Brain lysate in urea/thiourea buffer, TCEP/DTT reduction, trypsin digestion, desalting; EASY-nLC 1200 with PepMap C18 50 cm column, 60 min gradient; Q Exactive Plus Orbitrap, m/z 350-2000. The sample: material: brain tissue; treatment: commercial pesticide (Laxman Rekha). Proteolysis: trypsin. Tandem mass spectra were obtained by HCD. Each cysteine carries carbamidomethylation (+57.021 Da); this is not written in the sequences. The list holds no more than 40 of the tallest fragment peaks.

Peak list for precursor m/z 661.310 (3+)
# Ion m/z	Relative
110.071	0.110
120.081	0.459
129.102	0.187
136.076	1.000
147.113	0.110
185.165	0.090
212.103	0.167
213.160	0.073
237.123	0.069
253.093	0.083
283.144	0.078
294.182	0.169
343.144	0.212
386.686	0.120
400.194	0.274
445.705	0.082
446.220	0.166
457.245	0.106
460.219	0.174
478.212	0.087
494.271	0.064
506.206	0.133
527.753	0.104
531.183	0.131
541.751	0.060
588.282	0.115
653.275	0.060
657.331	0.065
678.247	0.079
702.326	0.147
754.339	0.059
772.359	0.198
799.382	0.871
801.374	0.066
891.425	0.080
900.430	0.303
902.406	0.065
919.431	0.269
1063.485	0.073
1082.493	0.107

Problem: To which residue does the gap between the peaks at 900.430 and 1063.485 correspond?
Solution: The gap comes to 163.055. The residue that fits is tyrosine (Y), residue mass 163.063.

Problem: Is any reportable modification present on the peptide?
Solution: The answer is no.

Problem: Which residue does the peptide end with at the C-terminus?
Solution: It is lysine (K).

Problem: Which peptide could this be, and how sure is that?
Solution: KIHDYDFYTPNMYFK [very strong, 99%]

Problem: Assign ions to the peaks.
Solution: imm Y = 136.076, y6+ = 799.382, imm F = 120.081, y7+ = 900.430, y6++ = 400.194, b7+ = 919.431, internal PNM = 343.144, b6+ = 772.359, y1-H2O+ = 129.102, b7++ = 460.219, y2+ = 294.182, internal PN = 212.103, y5+ = 702.326, internal PNMY = 506.206, internal HDYD = 531.183, b6++ = 386.686, y4+ = 588.282, imm H = 110.071, y1+ = 147.113, b8+ = 1082.493, y3+ = 457.245, internal HD = 253.093, y8+ = 1063.485, b7-NH3+ = 902.406, b5+ = 657.331, b4+ = 494.271, b8++ = 541.751, internal PNMYF = 653.275

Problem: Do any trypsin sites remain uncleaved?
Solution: 1 found, after K1.